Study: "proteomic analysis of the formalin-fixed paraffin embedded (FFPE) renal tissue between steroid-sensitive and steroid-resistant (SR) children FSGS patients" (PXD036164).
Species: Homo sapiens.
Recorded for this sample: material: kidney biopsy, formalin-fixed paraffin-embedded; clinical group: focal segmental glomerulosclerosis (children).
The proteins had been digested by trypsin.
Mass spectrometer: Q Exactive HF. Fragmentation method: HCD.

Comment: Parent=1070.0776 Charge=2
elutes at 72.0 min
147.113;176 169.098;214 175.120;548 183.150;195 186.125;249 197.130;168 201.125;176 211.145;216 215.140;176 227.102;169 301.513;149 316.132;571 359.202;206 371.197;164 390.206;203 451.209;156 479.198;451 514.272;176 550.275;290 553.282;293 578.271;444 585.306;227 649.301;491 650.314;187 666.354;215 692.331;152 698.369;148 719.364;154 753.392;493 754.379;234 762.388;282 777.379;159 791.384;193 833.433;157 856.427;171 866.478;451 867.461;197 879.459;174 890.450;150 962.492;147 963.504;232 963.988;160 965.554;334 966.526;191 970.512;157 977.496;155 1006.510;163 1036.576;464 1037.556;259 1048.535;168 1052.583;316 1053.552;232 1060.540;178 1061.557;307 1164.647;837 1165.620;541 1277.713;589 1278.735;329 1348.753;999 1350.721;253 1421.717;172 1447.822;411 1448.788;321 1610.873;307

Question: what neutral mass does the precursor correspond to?
Using (m/z − 1.00728) × 2, the mass is 2138.141 Da.

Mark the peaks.
169.098 → int PA
175.120 → y_1+
186.125 → a_2+
197.130 → int VP
201.125 → int LS
316.132 → int PAM[+15.9949]
390.206 → y_4+
479.198 → int PAM[+15.9949]Y
553.282 → y_5+
649.301 → int PAM[+15.9949]YVA
666.354 → y_6+
753.392 → y_7+
791.384 → b_7+
866.478 → y_8+
879.459 → y_16++
963.504 → y_18++
965.554 → y_9+
1036.576 → y_10+
1061.557 → prec-NH3++
1164.647 → y_11+
1277.713 → y_12+
1348.753 → y_13+
1447.822 → y_14+
1610.873 → y_15+

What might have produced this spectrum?
NVPAM[+15.9949]YVAIQAVLSLYASGR, fairly high; else NVP[+15.9949]AMYVAIQAVLSLYASGR, very low

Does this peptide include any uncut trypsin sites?
None.

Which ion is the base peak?
That's y_13+ at m/z 1348.753, in other words the last 13 residues (AIQAVLSLYASGR), charge 1+.

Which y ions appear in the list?
y1, y4, y5, y6, y7, y8, y9, y10, y11, y12, y13, y14, y15, y16 and y18.